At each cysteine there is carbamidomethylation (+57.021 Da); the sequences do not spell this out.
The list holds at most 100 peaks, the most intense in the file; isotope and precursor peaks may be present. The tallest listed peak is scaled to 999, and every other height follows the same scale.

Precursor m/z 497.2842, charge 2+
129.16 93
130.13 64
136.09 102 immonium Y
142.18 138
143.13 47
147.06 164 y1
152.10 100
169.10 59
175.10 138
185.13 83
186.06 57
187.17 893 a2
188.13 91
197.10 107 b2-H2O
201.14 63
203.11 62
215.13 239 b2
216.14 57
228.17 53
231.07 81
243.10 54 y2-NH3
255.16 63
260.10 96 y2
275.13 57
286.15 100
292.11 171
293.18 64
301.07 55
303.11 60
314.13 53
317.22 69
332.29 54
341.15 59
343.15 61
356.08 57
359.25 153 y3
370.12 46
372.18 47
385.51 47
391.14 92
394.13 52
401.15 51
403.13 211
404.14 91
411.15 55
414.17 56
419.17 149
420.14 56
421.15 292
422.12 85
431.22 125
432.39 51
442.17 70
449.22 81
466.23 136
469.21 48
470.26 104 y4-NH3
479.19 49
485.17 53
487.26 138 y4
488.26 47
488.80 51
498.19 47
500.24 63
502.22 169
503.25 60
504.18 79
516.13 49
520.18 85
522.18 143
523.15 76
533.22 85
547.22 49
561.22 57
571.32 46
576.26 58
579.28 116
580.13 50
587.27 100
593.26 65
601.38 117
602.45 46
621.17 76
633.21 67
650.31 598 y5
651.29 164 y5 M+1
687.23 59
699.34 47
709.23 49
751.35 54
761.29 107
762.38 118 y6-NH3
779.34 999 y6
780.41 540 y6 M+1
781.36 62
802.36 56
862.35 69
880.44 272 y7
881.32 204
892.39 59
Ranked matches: {"LTEYQVIK": "99%"}
Chemical formula: C46H76N10O14; Precursor mass error: -0.4 ppm; Cleavages seen: 7 of 7; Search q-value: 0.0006; Protein: protein O-GlcNAc transferase (Tery_2387, Q112G9); Location: 142-149; Organism: Trichodesmium erythraeum; Precursor neutral mass: 992.554 Da; Residues whose order the peaks leave open: none

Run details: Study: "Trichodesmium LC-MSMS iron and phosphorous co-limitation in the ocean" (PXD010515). Biological source: Trichodesmium erythraeum IMS101. Conditions of this sample: strain: IMS101. The peptides come from proteins digested with trypsin. Measurements were performed with Orbitrap Fusion as the instrument. The fragment scans are low resolution (about ±0.5 m/z).